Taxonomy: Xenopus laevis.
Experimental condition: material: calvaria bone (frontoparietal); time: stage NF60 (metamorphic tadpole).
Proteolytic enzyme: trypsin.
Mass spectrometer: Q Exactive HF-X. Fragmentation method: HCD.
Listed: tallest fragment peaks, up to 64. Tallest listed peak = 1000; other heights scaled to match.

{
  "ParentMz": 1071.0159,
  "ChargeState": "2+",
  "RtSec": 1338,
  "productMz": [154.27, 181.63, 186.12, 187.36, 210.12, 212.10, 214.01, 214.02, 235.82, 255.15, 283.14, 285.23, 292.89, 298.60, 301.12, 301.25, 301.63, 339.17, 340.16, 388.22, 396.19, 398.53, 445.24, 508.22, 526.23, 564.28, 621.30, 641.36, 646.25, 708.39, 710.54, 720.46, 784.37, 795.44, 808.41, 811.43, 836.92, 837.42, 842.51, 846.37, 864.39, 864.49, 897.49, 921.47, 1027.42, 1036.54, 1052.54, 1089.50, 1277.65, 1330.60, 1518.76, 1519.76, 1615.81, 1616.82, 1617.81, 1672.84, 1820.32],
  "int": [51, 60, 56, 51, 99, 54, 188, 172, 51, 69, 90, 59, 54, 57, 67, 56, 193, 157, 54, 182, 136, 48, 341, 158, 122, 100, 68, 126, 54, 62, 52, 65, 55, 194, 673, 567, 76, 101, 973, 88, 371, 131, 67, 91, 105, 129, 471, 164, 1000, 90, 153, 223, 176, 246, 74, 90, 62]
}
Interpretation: GEGGPAGPP[+15.9949]GAPGAP[+15.9949]GAP[+15.9949]GPVGPSGK
Confidence: low, 40%
Neutral mass: 2140.017 Da
Explained peaks:
186.12: y2-H2O
212.10: internal-GGP
283.14: internal-GGPA
301.12: b4
339.17: internal-AGPP[+15.9949]
388.22: y4
396.19: internal-P[+15.9949]GAPG
445.24: y5
508.22: b7-H2O
526.23: b7
641.36: y7
808.41: y19^2
811.43: y9
836.92: y20^2
837.42: y20^2 iso1
846.37: b11-H2O
864.39: b11
1052.54: y12
1089.50: b14
1277.65: y15
1330.60: b17
1518.76: y18
1519.76: y18 iso1
1615.81: y19
1616.82: y19 iso1
1672.84: y20